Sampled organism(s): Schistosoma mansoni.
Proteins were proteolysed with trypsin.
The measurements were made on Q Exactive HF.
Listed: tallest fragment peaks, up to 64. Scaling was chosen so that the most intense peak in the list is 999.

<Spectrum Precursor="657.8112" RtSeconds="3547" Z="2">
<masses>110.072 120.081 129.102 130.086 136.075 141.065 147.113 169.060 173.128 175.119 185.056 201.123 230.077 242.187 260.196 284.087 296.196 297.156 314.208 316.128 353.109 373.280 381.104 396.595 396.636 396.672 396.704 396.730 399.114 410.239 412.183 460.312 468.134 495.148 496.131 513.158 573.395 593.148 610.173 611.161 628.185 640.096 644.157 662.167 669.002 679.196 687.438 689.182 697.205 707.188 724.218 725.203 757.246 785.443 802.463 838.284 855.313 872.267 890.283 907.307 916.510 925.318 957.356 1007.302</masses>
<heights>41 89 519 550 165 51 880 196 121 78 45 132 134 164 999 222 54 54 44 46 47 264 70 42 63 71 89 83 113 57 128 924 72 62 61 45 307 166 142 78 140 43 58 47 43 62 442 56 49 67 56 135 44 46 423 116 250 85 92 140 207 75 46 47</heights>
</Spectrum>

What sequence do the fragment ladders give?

Precursor: m/z 657.8112; charge: 2+; neutral mass: 1313.608 Da.

y-ion ladder, read starting at the C-terminus, from H2O plus a proton (19.018):
y1 147.113: +128.095 = K
y2 260.196: +113.083 = L/I
y3 373.280: +113.084 = L/I
y4 460.312: +87.032 = S
y5 573.395: +113.083 = L/I
y6 687.438: +114.043 = N
y7 802.463: +115.025 = D
y8 916.510: +114.047 = N
Spacing between the final y ion and MH+: 398.11 = a gap (residues unknown)

Reading from the N-terminal end, the b series starts at a proton (1.007):
b 169.060: +168.053 = a gap (residues unknown)
b 284.087: +115.027 = D
b 399.114: +115.027 = D
b 513.158: +114.044 = N
b 628.185: +115.027 = D
b 855.313: +227.128 = possibly A + R, or L/I + N, or Q + V

Result: <168.053>DDNDNLSLLK, incomplete where a mass is shown. Leu and Ile weigh the same, so both are written L.

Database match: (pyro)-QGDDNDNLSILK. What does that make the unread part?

The gap of 168.053 is (pyro)-QG, calculated 168.053.
Peptide mass: 1313.610 Da (calculated).

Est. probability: 99%
Assignments:
129.10: y1-H2O+
130.09: y1-NH3+
141.07: a2+
147.11: y1+
169.06: b2+
173.13: int(LS-CO)
201.12: int(LS)
230.08: int(DN)
242.19: y2-H2O+
260.20: y2+
284.09: b3+
296.20: int(LSI-H2O)
314.21: int(LSI)
373.28: y3+
381.10: b4-H2O+
399.11: b4+
460.31: y4+
495.15: b5-H2O+
496.13: b5-NH3+
513.16: b5+
573.40: y5+
610.17: b6-H2O+
611.16: b6-NH3+
628.19: b6+
687.44: y6+
724.22: b7-H2O+
725.20: b7-NH3+
785.44: y7-NH3+
802.46: y7+
838.28: b8-NH3+
855.31: b8+
916.51: y8+
925.32: b9-NH3+